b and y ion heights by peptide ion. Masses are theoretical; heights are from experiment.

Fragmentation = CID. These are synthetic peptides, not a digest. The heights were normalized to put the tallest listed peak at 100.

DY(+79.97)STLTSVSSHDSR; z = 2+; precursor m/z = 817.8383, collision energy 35
262.1510 <27> "y2"
359.0639 <18> "b2"
377.1779 <7> "y3"
446.0959 <6> "b3"
488.2281 <2> "y9 2+"
514.2368 <13> "y4"
544.7702 <4> "y10 2+"
547.1436 <4> "b4"
595.2940 <7> "y11 2+"
601.2689 <26> "y5"
629.7530 <6> "b11 2+"
638.8101 <16> "y12 2+"
660.2277 <6> "b5"
688.3009 <100> "y6"
760.3249 <53> "y13 2+"
761.2753 <10> "b6"
787.3693 <31> "y7"
848.3074 <2> "b7"
874.4013 <74> "y8"
947.3758 <3> "b8"
975.4490 <91> "y9"
1034.4078 <2> "b9"
1088.5331 <21> "y10"
1189.5808 <8> "y11"
1258.4988 <6> "b11"
1276.6128 <3> "y12"
1373.5256 <34> "b12"
1460.5577 <2> "b13"

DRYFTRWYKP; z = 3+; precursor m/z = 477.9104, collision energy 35
420.2116 <2> "b6 2+"
425.7321 <1> "y6 2+"
499.2664 <1> "y7 2+"
513.2512 <1> "b7 2+"
580.7980 <6> "y8 2+"
582.2671 <8> "b4"
593.3082 <2> "y4"
594.7829 <14> "b8 2+"
658.8304 <100> "b9 2+"

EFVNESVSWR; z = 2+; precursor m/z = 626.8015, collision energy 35
277.1183 <10> "b2"
361.1983 <22> "y2"
376.1867 <8> "b3"
382.1903 <1> "y6 2+"
439.2118 <6> "y7 2+"
448.2303 <100> "y3"
488.7460 <11> "y8 2+"
490.2296 <3> "b4"
547.2987 <23> "y4"
562.2802 <2> "y9 2+"
619.2722 <6> "b5"
634.3307 <51> "y5"
706.3043 <3> "b6"
763.3734 <25> "y6"
805.3727 <9> "b7"
877.4163 <52> "y7"
892.4047 <3> "b8"
976.4847 <19> "y8"
1078.4840 <2> "b9"

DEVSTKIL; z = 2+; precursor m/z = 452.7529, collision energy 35
132.1019 <8> "y1"
245.1860 <91> "y2"
281.1840 <18> "y5 2+"
330.7182 <6> "y6 2+"
344.1452 <42> "b3"
373.2809 <21> "y3"
387.2056 <11> "b7 2+"
395.2395 <1> "y7 2+"
431.1772 <10> "b4"
474.3286 <11> "y4"
532.2249 <4> "b5"
561.3607 <93> "y5"
660.3199 <100> "b6"
773.4039 <81> "b7"

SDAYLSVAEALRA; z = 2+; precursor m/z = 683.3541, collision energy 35
246.1561 <12> "y2"
274.1034 <3> "b3"
359.2401 <7> "y3"
408.7323 <3> "y8 2+"
430.2773 <11> "y4"
437.1667 <6> "b4"
546.8060 <1> "y10 2+"
550.2507 <16> "b5"
559.3198 <18> "y5"
582.3246 <10> "y11 2+"
630.3569 <52> "y6"
637.2828 <6> "b6"
638.8303 <100> "b12 2+"
639.8381 <82> "y12 2+"
729.4254 <11> "y7"
736.3512 <8> "b7"
807.3883 <8> "b8"
816.4574 <33> "y8"
929.5414 <14> "y9"
936.4309 <7> "b9"
1007.4680 <7> "b10"
1092.6047 <3> "y10"
1120.5521 <18> "b11"
1163.6418 <4> "y11"